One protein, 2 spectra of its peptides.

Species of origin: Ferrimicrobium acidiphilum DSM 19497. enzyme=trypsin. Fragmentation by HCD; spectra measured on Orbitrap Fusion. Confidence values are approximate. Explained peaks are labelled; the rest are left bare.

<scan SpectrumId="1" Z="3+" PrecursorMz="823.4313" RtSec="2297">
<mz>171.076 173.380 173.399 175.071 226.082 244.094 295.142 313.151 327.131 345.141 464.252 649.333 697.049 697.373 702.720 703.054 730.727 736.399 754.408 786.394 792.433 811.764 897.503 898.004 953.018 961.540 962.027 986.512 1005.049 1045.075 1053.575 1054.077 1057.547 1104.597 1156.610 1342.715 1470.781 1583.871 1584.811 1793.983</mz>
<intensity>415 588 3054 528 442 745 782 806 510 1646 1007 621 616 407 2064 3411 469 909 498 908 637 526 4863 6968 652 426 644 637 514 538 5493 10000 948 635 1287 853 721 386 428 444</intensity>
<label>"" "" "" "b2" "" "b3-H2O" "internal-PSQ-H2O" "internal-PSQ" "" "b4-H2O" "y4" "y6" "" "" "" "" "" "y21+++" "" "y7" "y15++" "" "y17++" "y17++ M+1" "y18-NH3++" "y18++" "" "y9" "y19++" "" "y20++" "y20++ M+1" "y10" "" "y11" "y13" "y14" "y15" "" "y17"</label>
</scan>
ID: SSSTPSQPIIQSVVASIHGQPYGK
Chance of being right: 0.99

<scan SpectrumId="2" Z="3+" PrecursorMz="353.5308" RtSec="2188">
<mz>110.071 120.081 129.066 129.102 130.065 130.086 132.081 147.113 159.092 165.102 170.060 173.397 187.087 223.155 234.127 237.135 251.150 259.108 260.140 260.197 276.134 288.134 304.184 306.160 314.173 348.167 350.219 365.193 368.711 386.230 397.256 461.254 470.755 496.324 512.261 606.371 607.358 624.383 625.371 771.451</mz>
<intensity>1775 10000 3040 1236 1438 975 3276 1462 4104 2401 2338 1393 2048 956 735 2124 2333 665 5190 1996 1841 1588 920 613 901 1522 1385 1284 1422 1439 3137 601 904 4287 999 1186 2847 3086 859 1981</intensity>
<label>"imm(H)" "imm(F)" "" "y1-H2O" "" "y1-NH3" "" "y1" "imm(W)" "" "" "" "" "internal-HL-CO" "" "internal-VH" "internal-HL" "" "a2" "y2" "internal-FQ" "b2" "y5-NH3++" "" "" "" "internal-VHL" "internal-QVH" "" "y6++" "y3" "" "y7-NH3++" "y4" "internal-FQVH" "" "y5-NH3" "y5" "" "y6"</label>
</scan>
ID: TWFQVHLK
Chance of being right: 0.99

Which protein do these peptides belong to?
Ycf48-like protein (hcf1363, A0A0D8FRF0).

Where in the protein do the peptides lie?
SSSTPSQPIIQSVVASIHGQPYGK (49-72), TWFQVHLK (536-543).

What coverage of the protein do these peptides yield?
The protein has 659 residues and they cover 32 of them (5%).